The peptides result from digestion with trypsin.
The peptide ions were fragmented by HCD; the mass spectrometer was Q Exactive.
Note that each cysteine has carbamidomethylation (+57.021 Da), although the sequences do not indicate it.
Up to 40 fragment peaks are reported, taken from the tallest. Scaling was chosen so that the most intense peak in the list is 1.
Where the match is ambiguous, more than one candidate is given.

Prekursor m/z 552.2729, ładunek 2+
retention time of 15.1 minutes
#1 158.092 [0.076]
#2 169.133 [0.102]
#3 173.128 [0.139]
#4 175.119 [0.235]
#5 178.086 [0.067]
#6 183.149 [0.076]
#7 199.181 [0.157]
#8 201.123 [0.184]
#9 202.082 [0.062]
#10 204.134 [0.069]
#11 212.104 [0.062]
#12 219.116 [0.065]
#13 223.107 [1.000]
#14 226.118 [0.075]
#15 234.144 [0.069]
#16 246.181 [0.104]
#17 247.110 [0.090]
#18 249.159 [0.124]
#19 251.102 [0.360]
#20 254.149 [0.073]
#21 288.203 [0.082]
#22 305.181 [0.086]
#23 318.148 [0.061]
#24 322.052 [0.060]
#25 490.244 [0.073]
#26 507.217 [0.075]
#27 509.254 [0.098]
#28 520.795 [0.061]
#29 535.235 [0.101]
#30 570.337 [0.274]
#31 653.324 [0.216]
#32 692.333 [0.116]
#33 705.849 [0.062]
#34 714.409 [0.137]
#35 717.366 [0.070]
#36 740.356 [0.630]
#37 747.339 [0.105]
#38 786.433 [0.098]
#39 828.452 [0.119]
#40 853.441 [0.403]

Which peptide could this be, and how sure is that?
SYISGYQASK
Confidence in the match: secure, 99%

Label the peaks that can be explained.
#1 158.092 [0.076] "?"
#2 169.133 [0.102] "?"
#3 173.128 [0.139] "IS-CO internal"
#4 175.119 [0.235] "?"
#5 178.086 [0.067] "?"
#6 183.149 [0.076] "?"
#7 199.181 [0.157] "?"
#8 201.123 [0.184] "IS internal"
#9 202.082 [0.062] "?"
#10 204.134 [0.069] "?"
#11 212.104 [0.062] "?"
#12 219.116 [0.065] "?"
#13 223.107 [1.000] "a2"
#14 226.118 [0.075] "?"
#15 234.144 [0.069] "y2"
#16 246.181 [0.104] "?"
#17 247.110 [0.090] "?"
#18 249.159 [0.124] "?"
#19 251.102 [0.360] "b2"
#20 254.149 [0.073] "?"
#21 288.203 [0.082] "?"
#22 305.181 [0.086] "y3"
#23 318.148 [0.061] "?"
#24 322.052 [0.060] "?"
#25 490.244 [0.073] "?"
#26 507.217 [0.075] "?"
#27 509.254 [0.098] "?"
#28 520.795 [0.061] "?"
#29 535.235 [0.101] "?"
#30 570.337 [0.274] "?"
#31 653.324 [0.216] "y6"
#32 692.333 [0.116] "?"
#33 705.849 [0.062] "?"
#34 714.409 [0.137] "?"
#35 717.366 [0.070] "?"
#36 740.356 [0.630] "y7"
#37 747.339 [0.105] "?"
#38 786.433 [0.098] "?"
#39 828.452 [0.119] "?"
#40 853.441 [0.403] "y8"

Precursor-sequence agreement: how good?
Taking 552.2720 as the calculated m/z, the error equals +1.6 ppm.

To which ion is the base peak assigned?
m/z 223.107 is a2: the first 2 residues (SY), charge 1+, minus CO.

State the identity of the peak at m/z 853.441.
m/z 853.441 is due to y8, that is, the last 8 residues (ISGYQASK), charge 1+.

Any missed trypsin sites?
None.